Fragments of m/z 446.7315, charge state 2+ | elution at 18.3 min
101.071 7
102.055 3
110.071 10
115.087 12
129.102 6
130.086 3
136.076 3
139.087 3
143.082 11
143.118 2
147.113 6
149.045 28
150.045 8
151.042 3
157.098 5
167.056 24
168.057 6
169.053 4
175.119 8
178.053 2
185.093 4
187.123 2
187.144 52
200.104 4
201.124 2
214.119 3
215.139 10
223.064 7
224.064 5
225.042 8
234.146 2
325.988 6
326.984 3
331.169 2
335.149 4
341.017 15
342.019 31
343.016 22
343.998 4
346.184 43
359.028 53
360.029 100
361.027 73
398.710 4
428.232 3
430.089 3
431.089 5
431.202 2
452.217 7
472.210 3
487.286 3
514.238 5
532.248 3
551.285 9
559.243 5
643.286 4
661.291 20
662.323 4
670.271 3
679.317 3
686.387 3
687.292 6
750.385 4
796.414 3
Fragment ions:
  101.07 imm. Q
  115.09 a2
  129.10 y1-H2O
  130.09 y1-NH3
  143.08 b2
  147.11 y1
  214.12 b3
  234.15 y2
  331.17 y6-H2O++
  452.22 y4
  487.29 y5-CH4SO
  551.29 y5
  662.32 y6-NH3
  686.39 y7-CH4SO
  750.39 y7
Proposed sequence: AAAQVAM(ox)SK, moderate, 80% or something else, very low, 20%
Neutral mass: 891.448 Da

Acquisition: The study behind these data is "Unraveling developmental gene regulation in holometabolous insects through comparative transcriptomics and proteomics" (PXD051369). Biological source: Bombyx mori. Conditions of this sample: material: whole animal; time: egg, freshly laid (white); stage: egg. Protease for the digest: trypsin. MS2 spectra: HCD, acquired on Orbitrap Exploris 480.